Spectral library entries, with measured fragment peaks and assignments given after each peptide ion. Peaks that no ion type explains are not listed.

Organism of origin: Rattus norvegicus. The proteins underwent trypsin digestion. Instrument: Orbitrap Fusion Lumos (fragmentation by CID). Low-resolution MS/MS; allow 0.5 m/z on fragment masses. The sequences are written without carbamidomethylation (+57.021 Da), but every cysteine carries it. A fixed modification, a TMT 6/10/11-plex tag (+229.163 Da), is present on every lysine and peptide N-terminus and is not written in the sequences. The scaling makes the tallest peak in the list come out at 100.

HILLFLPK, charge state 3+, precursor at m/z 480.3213
237.2	20	y2++
293.8	6	y3++
353.8	25	b4++
367.2	13	b1 or y4++
376.2	9	y1
423.8	12	y5++
427.2	70	b5++
452.2	23	a2
473.3	100	y2
474.3	34	y2 13C
586.2	8	y3
593.4	5	b3
706.4	17	b4
853.5	12	b5
966.6	5	b6
Assignment confidence: strong, 95%

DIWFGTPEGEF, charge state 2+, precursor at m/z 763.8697
458.2	4	b2
578.2	56	y5
579.3	2	y5 13C
644.3	13	b3
718.2	5	y7-H2O
736.3	11	y7
737.2	2	y7 13C
754.8	52	parent-H2O++
791.4	16	b4
848.5	5	b5
883.4	12	y8
949.5	100	b6
950.6	3	b6 13C
1069.4	5	y9
1175.6	5	b8
1232.6	2	b9
Assignment confidence: very strong, 99%

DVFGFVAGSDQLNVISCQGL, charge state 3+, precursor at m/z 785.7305
477.3	4	y4
546.2	6	y5-H2O
564.3	27	y5
565.2	7	y5 13C
677.3	20	y6
678.2	5	y6 13C
733.6	31	b12++
795.3	6	b5
796.3	3	b5 13C
840.1	100	b14++
890.4	7	y8
891.4	3	y8 13C
894.4	11	b6
895.5	6	b6 13C
896.4	33	b15++
940.1	10	b16++
965.5	9	b7
966.6	5	b7 13C
1109.6	4	b9
Assignment confidence: very strong, 99%

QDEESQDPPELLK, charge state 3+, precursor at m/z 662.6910
358.1	27	b1
376.3	5	y1
471.2	35	y2-H2O
472.3	10	y2-H2O 13C
473.3	100	b2
474.4	9	b2 13C
520.9	39	y7++
575.8	4	y8-H2O++
579.7	3	b8++
584.9	32	y8++
602.4	13	y3 or b3
619.5	9	b9-H2O++ or y9-H2O++
628.4	16	y9++ or b9++
692.9	10	y10++ or b10++
731.4	22	y4 or b4
748.4	4	y11-H2O++
757.4	29	y11++
815.0	92	y12++
818.3	26	b5
819.3	5	b5 13C
928.5	2	b6-H2O
946.5	7	b6
1040.6	6	y7
1043.5	10	b7-H2O
1255.7	16	y9 or b9
1513.8	2	y11
Assignment confidence: strong, 90%